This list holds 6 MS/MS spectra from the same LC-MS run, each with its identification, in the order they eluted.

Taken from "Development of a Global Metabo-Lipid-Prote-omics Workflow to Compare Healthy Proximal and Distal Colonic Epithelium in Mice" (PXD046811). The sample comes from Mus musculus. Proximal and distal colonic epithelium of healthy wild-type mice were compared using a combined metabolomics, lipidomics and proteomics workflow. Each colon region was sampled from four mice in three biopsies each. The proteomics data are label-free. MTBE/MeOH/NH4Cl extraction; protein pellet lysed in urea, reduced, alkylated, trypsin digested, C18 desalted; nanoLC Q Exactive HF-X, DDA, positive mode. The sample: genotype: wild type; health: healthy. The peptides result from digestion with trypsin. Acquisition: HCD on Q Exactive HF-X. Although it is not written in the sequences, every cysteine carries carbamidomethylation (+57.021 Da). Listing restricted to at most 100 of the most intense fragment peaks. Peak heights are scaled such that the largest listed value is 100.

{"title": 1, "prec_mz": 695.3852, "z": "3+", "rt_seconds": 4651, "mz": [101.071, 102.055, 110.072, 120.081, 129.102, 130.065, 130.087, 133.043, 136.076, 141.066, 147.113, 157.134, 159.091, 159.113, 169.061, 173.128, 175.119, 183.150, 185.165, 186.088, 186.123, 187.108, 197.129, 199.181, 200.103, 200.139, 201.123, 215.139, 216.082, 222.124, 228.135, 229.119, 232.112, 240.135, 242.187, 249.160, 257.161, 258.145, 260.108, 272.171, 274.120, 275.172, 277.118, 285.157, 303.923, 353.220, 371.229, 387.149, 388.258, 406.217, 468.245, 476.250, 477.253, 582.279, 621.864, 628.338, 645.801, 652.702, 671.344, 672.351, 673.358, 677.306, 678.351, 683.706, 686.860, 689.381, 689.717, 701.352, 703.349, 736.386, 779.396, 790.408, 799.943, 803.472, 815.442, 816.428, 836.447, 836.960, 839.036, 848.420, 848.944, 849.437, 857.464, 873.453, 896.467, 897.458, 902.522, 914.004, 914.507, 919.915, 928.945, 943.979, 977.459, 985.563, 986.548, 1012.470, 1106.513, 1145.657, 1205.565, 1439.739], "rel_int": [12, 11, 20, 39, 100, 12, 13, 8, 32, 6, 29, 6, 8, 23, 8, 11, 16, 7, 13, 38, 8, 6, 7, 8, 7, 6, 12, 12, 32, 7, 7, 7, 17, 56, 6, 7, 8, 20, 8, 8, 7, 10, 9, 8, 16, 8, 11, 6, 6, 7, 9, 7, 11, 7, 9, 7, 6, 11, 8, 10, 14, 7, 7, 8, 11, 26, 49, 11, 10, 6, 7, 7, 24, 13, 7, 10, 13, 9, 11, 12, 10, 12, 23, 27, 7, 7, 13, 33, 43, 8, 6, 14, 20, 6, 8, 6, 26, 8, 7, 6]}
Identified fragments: 101.071 (Imm-Q), 102.055 (a1), 129.102 (y1-18), 130.087 (y1-17), 136.076 (Imm-Y), 147.113 (y1), 228.135 (internal-GGI), 240.135 (b2-18), 257.161 (y2-18), 258.145 (b2), 275.172 (y2), 353.220 (b3-18), 371.229 (b3), 388.258 (y3), 468.245 (b4-18), 621.864 (y10^2), 689.381 (parent-18^3), 689.717 (parent-18^3+i), 790.408 (b14-18^2), 799.943 (y14^2), 848.944 (b15^2), 857.464 (y15^2), 914.004 (y16^2), 914.507 (y16^2+i)
Peptide: EKLDGGIEPYRLPEVIQK (90%)
Modifications: none

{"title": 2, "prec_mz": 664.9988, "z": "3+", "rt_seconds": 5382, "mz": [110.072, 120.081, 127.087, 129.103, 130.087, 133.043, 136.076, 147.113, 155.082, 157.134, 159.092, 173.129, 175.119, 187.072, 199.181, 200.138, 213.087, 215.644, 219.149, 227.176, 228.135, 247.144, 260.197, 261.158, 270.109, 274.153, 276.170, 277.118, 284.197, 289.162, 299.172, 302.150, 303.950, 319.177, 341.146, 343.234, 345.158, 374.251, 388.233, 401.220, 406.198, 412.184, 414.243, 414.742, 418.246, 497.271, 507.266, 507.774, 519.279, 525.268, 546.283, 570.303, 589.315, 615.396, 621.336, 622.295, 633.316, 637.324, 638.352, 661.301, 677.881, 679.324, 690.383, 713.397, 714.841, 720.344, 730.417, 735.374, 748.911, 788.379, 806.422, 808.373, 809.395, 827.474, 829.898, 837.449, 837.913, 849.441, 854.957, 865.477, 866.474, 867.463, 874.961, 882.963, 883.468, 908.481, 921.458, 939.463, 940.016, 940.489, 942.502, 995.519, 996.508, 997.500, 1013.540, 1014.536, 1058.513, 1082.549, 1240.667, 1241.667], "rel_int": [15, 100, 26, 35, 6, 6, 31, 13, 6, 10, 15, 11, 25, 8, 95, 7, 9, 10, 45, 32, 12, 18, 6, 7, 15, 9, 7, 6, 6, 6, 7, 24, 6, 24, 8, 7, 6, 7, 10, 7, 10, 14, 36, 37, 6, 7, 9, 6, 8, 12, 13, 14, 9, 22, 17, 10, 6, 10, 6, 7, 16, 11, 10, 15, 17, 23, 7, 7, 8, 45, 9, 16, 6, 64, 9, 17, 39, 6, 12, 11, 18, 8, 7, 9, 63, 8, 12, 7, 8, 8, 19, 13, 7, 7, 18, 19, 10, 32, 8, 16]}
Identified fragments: 136.076 (Imm-Y), 175.119 (y1), 289.162 (y3), 388.233 (y4), 519.279 (y5), 633.316 (y6), 637.324 (b10^2), 720.344 (y7), 849.441 (y15-18^2), 996.508 (y9), 997.500 (b8)
Peptide: YNKLYTVDYLSNMVGGR (90%)
Modifications: none
Likely also present: LLGPDAAINLADPDGALAKR [z=3] - 227.176 (b2), 284.197 (b3), 374.251 (y3), 615.396 (y6), 638.352 (b7), 730.417 (y7), 827.474 (y8), 865.477 (b9), 942.502 (y9), 1013.540 (y10), 1240.667 (y12)

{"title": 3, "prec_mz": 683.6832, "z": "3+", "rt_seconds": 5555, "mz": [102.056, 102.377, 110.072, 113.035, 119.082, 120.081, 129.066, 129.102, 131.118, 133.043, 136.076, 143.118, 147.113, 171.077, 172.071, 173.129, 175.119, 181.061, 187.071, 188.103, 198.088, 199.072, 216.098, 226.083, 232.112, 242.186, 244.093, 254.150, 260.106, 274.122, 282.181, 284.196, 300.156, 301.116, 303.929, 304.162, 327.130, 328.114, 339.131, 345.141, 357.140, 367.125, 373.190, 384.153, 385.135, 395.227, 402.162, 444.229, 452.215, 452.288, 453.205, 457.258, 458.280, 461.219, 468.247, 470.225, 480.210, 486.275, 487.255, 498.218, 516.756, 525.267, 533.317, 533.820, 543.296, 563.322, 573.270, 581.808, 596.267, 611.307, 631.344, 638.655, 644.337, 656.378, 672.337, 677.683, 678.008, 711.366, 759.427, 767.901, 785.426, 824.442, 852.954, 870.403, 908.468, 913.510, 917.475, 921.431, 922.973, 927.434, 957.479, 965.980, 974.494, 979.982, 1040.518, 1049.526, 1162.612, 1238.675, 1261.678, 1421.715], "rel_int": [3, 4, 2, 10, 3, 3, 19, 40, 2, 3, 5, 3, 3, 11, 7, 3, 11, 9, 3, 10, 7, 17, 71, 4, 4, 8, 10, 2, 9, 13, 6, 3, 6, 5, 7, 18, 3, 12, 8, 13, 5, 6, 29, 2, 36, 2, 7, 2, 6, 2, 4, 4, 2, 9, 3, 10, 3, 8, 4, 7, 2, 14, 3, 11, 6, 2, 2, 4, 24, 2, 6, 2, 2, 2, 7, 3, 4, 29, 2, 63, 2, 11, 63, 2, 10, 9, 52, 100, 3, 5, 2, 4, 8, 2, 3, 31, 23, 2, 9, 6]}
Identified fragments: 102.056 (Imm-E), 133.043 (Imm-C(cam)), 136.076 (Imm-Y), 175.119 (y1), 187.071 (internal-EG), 188.103 (a2), 198.088 (b2-18), 199.072 (b2-17), 216.098 (b2), 226.083 (internal-NE-18), 232.112 (internal-CV-28), 242.186 (internal-IK), 244.093 (internal-NE), 260.106 (internal-CV), 274.122 (internal-LC), 284.196 (internal-GIL), 300.156 (internal-EGI), 301.116 (internal-NEG), 304.162 (y2), 327.130 (b3-18), 328.114 (b3-17), 345.141 (b3), 373.190 (internal-LCV), 384.153 (b4-18), 385.135 (b4-17), 402.162 (b4), 444.229 (internal-GILC), 452.215 (y7-18^2), 461.219 (y7^2), 486.275 (internal-ILCV), 498.218 (b5-17), 516.756 (y8-17^2), 525.267 (y8^2), 581.808 (y9^2), 596.267 (y4), 611.307 (b6-17), 631.344 (y10^2), 677.683 (parent-18^3), 678.008 (parent-17^3), 711.366 (y11^2), 767.901 (y12^2), 824.442 (y13^2), 852.954 (y14^2), 870.403 (b8-17), 908.468 (y15-18^2), 917.475 (y15^2), 921.431 (y7), 965.980 (y16-17^2), 974.494 (y16^2), 1049.526 (y8), 1162.612 (y9), 1261.678 (y10), 1421.715 (y11)
Peptide: TNEGILCVIKPLDYEER (99%)
Modifications: only the fixed ones

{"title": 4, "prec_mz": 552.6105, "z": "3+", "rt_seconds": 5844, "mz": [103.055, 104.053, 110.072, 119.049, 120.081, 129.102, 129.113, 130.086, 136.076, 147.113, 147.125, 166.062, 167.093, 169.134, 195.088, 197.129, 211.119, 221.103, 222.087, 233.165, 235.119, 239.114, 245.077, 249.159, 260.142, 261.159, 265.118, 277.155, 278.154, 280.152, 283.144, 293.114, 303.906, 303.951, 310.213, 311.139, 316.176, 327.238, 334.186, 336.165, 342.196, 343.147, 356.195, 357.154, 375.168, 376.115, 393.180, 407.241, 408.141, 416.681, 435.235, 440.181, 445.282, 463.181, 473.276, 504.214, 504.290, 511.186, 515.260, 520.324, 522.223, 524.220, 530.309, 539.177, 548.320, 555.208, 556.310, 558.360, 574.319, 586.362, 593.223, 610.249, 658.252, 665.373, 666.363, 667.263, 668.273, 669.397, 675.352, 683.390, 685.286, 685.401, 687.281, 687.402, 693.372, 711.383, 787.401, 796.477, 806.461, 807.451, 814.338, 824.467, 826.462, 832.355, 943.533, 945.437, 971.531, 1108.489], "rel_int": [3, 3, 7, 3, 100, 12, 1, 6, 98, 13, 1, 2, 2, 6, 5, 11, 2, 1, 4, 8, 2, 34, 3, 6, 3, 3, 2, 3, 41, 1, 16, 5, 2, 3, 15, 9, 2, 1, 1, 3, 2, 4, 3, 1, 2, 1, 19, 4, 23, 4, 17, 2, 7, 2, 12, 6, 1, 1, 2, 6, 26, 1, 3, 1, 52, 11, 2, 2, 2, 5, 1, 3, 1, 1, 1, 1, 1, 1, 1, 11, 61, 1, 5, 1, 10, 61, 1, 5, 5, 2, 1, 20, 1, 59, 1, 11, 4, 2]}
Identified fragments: 104.053 (Imm-M), 110.072 (Imm-H), 120.081 (Imm-F), 129.102 (y1-18), 130.086 (y1-17), 136.076 (Imm-Y), 147.113 (y1), 169.134 (internal-PV-28), 197.129 (internal-PV), 211.119 (a2), 221.103 (b2-18), 233.165 (internal-LF-28), 235.119 (internal-HP), 239.114 (b2), 245.077 (internal-ED), 249.159 (internal-LY-28), 260.142 (y2-18), 261.159 (internal-LF), 265.118 (internal-YE-28), 277.155 (internal-LY), 278.154 (y2), 283.144 (internal-FY-28), 293.114 (internal-YE), 310.213 (internal-PVL), 311.139 (internal-FY), 334.186 (internal-HPV), 336.165 (b3), 343.147 (y5^2), 356.195 (b6^2), 375.168 (y3-18), 376.115 (internal-EDM), 393.180 (y3), 407.241 (a4), 408.141 (internal-YED), 416.681 (y6^2), 435.235 (b4), 440.181 (internal-FYE), 473.276 (internal-PVLY), 504.214 (y4-18), 520.324 (a5), 522.223 (y4), 530.309 (b5-18), 539.177 (internal-YEDM), 548.320 (b5), 555.208 (internal-FYED), 586.362 (internal-PVLYL), 683.390 (a6), 685.286 (y5), 693.372 (b6-18), 711.383 (b6), 796.477 (a7), 806.461 (b7-18), 814.338 (y6-18), 824.467 (b7), 832.355 (y6), 945.437 (y7), 971.531 (b8)
Peptide: THPVLYLFYEDMK (99%)
Modifications: none

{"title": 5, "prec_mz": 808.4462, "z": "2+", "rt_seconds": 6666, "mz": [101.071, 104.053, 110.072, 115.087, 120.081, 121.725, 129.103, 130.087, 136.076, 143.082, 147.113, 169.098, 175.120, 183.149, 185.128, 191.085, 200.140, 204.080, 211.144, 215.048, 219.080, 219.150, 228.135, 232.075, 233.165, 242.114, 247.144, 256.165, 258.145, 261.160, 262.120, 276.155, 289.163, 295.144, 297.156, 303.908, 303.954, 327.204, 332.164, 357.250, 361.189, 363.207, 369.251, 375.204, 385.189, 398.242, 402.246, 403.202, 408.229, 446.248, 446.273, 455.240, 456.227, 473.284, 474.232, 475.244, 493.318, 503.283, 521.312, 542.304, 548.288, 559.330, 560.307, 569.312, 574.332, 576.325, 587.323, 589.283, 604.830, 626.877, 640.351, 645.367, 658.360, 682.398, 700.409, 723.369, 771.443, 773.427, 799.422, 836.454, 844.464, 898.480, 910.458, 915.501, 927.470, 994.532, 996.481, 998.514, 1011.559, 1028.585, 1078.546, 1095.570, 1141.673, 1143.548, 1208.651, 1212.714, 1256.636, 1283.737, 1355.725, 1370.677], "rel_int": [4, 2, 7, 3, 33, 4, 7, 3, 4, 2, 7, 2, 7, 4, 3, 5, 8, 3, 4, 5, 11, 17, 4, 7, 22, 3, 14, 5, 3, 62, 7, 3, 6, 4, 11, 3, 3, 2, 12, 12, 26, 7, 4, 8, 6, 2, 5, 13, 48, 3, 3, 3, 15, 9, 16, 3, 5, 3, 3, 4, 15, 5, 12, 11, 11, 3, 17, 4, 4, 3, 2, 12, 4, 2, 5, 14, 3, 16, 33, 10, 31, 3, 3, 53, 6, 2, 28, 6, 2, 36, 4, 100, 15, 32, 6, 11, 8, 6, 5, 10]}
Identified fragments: 101.071 (Imm-Q), 120.081 (Imm-F), 175.120 (y1), 233.165 (a2), 261.160 (b2), 289.163 (y2), 297.156 (internal-PAQ), 403.202 (y3), 408.229 (b3), 493.318 (a4), 521.312 (b4), 548.288 (y9^2), 589.283 (y4), 604.830 (y10^2), 799.422 (y6), 910.458 (y7-17), 927.470 (y7), 998.514 (y8), 1078.546 (y9-17), 1095.570 (y9), 1208.651 (y10), 1355.725 (y11)
Peptide: LFFLPAQPLWNNR (90%)
Modifications: none
Likely also present: SMLAALIAAQATALNR [z=2] - 219.080 (b2), 332.164 (b3), 402.246 (y3), 473.284 (y4), 574.332 (y5), 587.323 (b6), 645.367 (y6), 700.409 (b7), 771.443 (b8), 773.427 (y7), 844.464 (y8), 915.501 (y9), 1028.585 (y10), 1141.673 (y11), 1212.714 (y12), 1283.737 (y13)

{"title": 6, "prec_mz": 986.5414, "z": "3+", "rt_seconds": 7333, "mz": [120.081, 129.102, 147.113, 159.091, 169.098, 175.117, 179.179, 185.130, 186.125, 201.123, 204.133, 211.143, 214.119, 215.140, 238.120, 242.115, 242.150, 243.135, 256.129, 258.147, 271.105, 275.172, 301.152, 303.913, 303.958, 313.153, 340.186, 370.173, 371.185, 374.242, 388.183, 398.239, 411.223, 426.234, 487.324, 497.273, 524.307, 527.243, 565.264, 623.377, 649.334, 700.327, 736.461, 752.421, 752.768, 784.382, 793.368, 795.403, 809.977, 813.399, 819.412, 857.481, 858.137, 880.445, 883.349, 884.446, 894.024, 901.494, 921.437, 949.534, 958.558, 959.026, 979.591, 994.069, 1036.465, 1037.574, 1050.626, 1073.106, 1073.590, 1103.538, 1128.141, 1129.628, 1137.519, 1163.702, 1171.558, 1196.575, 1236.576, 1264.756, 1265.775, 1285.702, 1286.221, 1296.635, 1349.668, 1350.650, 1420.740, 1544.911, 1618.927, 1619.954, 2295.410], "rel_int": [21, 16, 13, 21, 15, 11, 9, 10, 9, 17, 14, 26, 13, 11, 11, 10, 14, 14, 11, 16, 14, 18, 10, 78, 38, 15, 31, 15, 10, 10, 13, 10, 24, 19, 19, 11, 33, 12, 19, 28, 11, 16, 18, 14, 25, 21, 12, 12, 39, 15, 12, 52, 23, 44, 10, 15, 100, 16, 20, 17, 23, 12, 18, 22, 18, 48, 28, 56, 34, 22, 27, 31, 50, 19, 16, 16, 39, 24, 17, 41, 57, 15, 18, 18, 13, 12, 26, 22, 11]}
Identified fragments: 129.102 (y1-18), 147.113 (y1), 186.125 (a3), 214.119 (b3), 238.120 (internal-PAS-18), 242.115 (internal-PSG), 242.150 (internal-GAL), 256.129 (internal-PAS), 258.147 (y2-17), 275.172 (y2), 301.152 (b4), 313.153 (internal-PSGA), 370.173 (b5-18), 374.242 (y3), 388.183 (b5), 426.234 (internal-PSGAL), 487.324 (y4), 497.273 (internal-PSGALA), 700.327 (b9), 795.403 (b10-18), 809.977 (y15^2), 813.399 (b10), 884.446 (b11), 894.024 (y17^2), 949.534 (y18-18^2), 958.558 (y18^2), 979.591 (y8), 994.069 (y19^2), 1037.574 (y20^2), 1050.626 (y9), 1073.106 (y21^2), 1129.628 (y22^2), 1163.702 (y10), 1171.558 (b14), 1264.756 (y11), 1285.702 (y26^2), 1618.927 (y15)
Peptide: GGVSSPSGALASAEPAPASVTLAELLHLVQK (99%)
Modifications: none
Likely also present: VLPLEALVTDAGEVTEMGK [z=2] - 204.133 (y2), 565.264 (y5), 623.377 (b6), 736.461 (b7), 921.437 (y9), 1036.465 (y10), 1236.576 (y12), 1349.668 (y13)